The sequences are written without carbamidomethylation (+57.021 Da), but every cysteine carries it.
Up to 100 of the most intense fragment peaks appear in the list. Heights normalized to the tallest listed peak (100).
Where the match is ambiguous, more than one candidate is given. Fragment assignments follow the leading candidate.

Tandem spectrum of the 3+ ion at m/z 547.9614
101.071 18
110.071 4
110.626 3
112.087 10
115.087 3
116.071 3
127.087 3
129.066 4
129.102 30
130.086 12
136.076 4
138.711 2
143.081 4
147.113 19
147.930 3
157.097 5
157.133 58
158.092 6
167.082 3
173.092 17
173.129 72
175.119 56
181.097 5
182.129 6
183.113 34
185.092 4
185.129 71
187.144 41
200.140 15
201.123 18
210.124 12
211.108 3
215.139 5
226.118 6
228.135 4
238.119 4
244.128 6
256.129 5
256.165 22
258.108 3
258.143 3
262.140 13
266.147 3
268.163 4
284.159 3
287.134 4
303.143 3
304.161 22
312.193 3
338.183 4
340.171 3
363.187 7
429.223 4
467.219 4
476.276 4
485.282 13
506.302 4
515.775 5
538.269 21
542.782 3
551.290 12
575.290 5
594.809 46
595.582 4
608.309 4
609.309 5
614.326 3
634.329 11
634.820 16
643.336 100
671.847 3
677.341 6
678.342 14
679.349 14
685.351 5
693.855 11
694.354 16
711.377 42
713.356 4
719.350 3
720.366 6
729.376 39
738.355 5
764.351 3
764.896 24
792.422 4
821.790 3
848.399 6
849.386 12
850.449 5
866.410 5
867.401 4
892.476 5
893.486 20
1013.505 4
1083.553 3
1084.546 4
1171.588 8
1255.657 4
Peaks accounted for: y_1 +R = 175.119 | y_2 +E = 304.161 | y_6 = 614.326 | y_7 +P = 711.377 | y_9²⁺ +YR = 515.775 | y_10²⁺ +A = 551.290 | y_11²⁺ +S = 594.809 | y_12²⁺ +P = 643.336 | y_13²⁺ +T = 693.855 | y_14²⁺ +A = 729.376 | y_15²⁺ +A = 764.896 | b_2 +LA = 185.129 | b_3 +A = 256.165 | y_1-NH3 = 158.092 | y_2-NH3 = 287.134 | y_7-NH3 = 694.354 | y_8-NH3 = 850.449 | y_10-NH3 = 1084.546 | y_10-NH3²⁺ = 542.782 | y_11-NH3 = 1171.588 | y_12-H2O²⁺ = 634.329 | y_12-NH3²⁺ = 634.820 | y_13-NH3²⁺ = 685.351 | y_14-H2O²⁺ = 720.366 | a_2 = 157.133 | internal-AA-CO = 115.087 | internal-AA = 143.081 | internal-PS-CO = 157.097 | internal-PS-H2O = 167.082 | internal-AT = 173.092 | internal-PS = 185.092 | internal-AAT-H2O = 226.118 | internal-PSA-H2O = 238.119 | internal-AAT = 244.128 | internal-PSA = 256.129 | internal-PPA = 266.147 | internal-PSAYR = 575.290 | Imm-R-NH3 = 112.087 | Imm-Y = 136.076
Candidate peptides:
- LAATPSAYRPPAAAER, probability 99%
Formula: C72H116N22O22 | Intensity explained: 55% | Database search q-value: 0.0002 | Protein match: Eukaryotic translation initiation factor 3 subunit A (eif3a, Q7RWT1) | Taxon: Neurospora crassa

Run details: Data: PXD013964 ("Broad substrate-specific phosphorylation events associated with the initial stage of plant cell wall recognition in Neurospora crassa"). Origin (species): Neurospora crassa. Sample conditions: strain: FGSC 2489; genotype: wild type; medium: Vogel's salts, pre-grown on 2% sucrose; treatment: glucomannodextrins; dose: 2 mM; time: 2 minute. Digestion was done with trypsin. Tandem mass spectra were obtained on Q Exactive.